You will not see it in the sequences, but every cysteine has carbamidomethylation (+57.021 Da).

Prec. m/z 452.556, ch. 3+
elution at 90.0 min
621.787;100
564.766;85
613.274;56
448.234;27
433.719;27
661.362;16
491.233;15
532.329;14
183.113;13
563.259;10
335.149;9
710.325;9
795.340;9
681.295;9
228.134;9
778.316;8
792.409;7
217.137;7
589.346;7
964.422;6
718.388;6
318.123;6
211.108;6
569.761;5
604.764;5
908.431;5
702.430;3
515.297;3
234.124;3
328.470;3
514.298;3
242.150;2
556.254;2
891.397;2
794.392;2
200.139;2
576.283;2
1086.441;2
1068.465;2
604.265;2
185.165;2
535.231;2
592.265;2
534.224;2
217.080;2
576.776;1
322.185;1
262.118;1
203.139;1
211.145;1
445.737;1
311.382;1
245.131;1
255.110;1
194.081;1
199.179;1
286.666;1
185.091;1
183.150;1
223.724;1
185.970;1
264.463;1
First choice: LNFDRFDICR
Confidence: 99%
PTMs: only the fixed ones
Formula: C59H90N18O17S
Theoretical neutral mass: 1354.6452 Da
Matched intensity: 71%
Backbone bonds with an ion: 8 of 9
Peak labels: 621.79 y(9)++, 564.77 y(8)++, 613.27 y(9)-NH3++, 448.23 y(3), 433.72 y(6)++, 491.23 y(7)++, 563.26 y(4), 335.15 y(2), 710.33 y(5), 228.13 b(2), 964.42 y(7)-NH3, 318.12 y(2)-NH3, 211.11 b(2)-NH3, 908.43 b(7), 234.12 internal NF-CO, 556.25 y(8)-NH3++, 891.40 b(7)-NH3, 200.14 a(2), 262.12 internal NF

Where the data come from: Sample organism: Homo sapiens. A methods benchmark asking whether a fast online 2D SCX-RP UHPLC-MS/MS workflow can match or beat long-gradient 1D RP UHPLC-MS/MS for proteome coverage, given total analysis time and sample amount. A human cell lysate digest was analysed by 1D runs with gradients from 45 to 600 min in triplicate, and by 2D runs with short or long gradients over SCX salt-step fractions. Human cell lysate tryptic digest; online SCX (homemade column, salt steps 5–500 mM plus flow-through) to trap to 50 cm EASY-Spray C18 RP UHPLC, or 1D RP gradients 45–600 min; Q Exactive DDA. Experimental condition: run type: fraction series; material: cell lysate tryptic digest; method: 2D SCX-RP UHPLC-MS/MS, long gradients; fraction: SCX 50 mM salt step. Enzymatic digestion was performed using trypsin. Fragmentation method: HCD.